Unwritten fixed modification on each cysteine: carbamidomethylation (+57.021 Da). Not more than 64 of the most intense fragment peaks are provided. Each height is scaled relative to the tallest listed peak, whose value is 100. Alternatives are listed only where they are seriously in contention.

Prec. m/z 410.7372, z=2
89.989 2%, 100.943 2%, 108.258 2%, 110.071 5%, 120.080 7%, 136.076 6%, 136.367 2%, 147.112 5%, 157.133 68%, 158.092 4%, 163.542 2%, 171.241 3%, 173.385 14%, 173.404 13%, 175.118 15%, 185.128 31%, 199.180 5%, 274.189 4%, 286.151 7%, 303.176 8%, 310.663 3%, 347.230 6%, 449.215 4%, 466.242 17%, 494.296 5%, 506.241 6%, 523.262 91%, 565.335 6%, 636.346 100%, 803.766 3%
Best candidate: ALLGYGAR
Probability correct: 99%
Modified residues: none
Intensity explained: 79%
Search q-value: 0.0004
Source protein: ABC1 atypical kinase-like domain-containing protein (ubiB1, A0A0D8FSK2)
Location: 433-440
Protein's organism: Ferrimicrobium acidiphilum
Precursor neutral mass: 819.460 Da
Labelled peaks:
136.076,Y immonium
157.133,a(2)+
158.092,y(1)-NH3+
175.118,y(1)+
185.128,b(2)+
286.151,y(3)-NH3+
303.176,y(3)+
449.215,y(4)-NH3+
466.242,y(4)+
523.262,y(5)+
636.346,y(6)+

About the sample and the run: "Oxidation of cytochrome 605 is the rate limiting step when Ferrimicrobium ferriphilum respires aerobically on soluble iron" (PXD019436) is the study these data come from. The sample material stems from Ferrimicrobium acidiphilum DSM 19497. Cells lysed in 1% SDS with sonication, reduced with TCEP, alkylated with iodoacetamide, chloroform-methanol precipitated, trypsin digested, SepPak cleaned, basic reverse phase fractionated into 12 fractions; nano C18 LC on Orbitrap Fusion, DDA HCD. The enzyme used for digestion was trypsin. The spectra come from Orbitrap Fusion, and fragmentation was by HCD.